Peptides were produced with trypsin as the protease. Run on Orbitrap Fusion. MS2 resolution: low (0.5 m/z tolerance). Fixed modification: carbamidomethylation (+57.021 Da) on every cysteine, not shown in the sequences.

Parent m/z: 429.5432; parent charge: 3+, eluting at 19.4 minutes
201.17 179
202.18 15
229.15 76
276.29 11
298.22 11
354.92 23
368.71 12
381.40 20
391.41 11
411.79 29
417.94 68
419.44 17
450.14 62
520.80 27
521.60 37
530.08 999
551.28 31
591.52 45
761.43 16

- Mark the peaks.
  551.28 -> y5+ | 761.43 -> y7+ | 530.08 -> y9++ | 229.15 -> b2+ | 520.80 -> y9-H2O++ | 201.17 -> a2+

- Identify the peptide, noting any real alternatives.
  DICHPITSSTR, 0.99

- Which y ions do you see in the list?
  y5, y7 and y9.

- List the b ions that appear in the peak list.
  b2.

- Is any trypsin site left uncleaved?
  Missed sites: 0.